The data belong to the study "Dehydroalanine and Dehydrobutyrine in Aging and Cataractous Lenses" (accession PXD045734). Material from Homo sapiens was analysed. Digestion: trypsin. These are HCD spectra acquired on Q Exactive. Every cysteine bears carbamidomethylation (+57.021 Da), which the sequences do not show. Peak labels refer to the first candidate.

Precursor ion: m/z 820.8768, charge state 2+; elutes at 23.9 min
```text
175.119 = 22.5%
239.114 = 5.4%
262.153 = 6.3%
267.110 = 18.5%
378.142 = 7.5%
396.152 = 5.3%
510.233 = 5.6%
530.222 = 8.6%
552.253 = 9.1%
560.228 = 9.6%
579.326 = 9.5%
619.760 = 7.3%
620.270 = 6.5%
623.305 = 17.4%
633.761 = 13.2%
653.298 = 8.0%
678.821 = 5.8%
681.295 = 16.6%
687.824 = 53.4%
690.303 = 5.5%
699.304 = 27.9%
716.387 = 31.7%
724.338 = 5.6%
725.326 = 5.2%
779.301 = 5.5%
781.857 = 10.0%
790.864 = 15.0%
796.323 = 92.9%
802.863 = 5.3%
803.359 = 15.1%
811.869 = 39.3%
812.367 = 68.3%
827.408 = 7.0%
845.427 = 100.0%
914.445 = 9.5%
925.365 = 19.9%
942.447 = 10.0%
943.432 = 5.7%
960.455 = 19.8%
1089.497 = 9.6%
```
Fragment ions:
* 175.119 = y1
* 262.153 = y2
* 579.326 = y5
* 716.387 = y6
* 845.427 = y7
* 960.455 = y8
* 1089.497 = y9
* 623.305 = y10++
* 687.824 = y11++
* 267.110 = b2
* 396.152 = b3
* 552.253 = b4
* 681.295 = b5
* 796.323 = b6
* 925.365 = b7
* 560.228 = b9++
* 633.761 = b10++
* 690.303 = b11++
* 942.447 = y8-H2O
* 943.432 = y8-NH3
* 678.821 = y11-H2O++
* 378.142 = b3-H2O
* 779.301 = b6-NH3
* 239.114 = a2
* 653.298 = a5
* 811.869 = precursor-H2O++
* 812.367 = precursor-NH3++
* 530.222 = internal ERQ[+0.9840]D
Peptide call: HEERQ[+0.9840]DEHGFISR (confidence 0.99)
Explained intensity: 84% | Bond coverage: 11 of 12 | Protein: Alpha-crystallin B chain (CRYAB, P02511) | Location: 104-116 | Protein's organism: Homo sapiens | Observed mass: 1639.739 Da